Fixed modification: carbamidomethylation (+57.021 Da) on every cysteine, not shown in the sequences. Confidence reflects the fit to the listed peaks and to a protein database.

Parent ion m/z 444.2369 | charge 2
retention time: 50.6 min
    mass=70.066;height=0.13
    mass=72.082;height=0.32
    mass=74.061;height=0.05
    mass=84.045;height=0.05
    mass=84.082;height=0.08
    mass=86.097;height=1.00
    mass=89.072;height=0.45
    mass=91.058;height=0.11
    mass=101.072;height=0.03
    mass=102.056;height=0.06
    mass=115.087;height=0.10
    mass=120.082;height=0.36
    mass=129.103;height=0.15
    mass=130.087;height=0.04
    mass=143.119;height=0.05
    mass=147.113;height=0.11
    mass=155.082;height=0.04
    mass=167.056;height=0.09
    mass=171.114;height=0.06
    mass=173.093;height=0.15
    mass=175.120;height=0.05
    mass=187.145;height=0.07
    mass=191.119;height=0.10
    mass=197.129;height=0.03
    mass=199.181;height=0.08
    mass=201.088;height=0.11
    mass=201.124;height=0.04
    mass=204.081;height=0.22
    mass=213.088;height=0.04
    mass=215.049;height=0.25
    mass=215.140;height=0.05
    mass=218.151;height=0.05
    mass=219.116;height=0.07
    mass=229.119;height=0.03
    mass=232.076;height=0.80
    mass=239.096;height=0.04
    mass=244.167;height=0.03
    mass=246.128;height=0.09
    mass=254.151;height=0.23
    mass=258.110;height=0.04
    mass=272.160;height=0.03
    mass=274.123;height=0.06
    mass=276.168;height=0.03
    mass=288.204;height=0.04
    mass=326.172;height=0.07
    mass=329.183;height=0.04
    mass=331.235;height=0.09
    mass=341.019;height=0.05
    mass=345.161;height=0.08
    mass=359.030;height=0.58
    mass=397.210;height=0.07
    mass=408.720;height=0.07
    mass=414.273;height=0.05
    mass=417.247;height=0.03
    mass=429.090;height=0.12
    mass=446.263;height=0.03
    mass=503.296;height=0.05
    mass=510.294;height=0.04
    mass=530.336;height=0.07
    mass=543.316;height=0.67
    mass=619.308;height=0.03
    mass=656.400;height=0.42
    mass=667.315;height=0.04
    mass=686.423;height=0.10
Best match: ACLPDLAK (confidence 99%)
Modified residues: only the fixed ones
Formula: C38H66N10O12S
Calculated mass: 886.4582 Da
Error: +1.1 ppm
Bond coverage: 7 of 7
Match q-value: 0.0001
Species: Cryptococcus neoformans
Precursor neutral mass: 886.459 Da
Interpreted peaks: [(147.11, "y1 +K"), (218.15, "y2 +A"), (331.24, "y3 +L"), (446.26, "y4 +D"), (543.32, "y5 +P"), (272.16, "y5(2+)"), (656.40, "y6 +L"), (408.72, "y7(2+) +C"), (232.08, "b2 +AC"), (345.16, "b3 +L"), (129.10, "y1-H2O"), (130.09, "y1-NH3"), (201.12, "y2-NH3"), (204.08, "a2"), (213.09, "int PD"), (229.12, "int DL"), (246.13, "int CL-CO"), (274.12, "int CL"), (326.17, "int LPD"), (397.21, "int PDLA"), (70.07, "imm. P"), (84.08, "imm. K-NH3"), (86.10, "imm. L/I")]

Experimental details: The sample originates from Cryptococcus neoformans VNI. Experimental condition: strain: clinical isolate 2807 (VNI); material: cytoplasmic protein extract of yeast cells; medium: minimal medium. Protein cleavage by trypsin. Measurements were performed with Q Exactive HF as the instrument.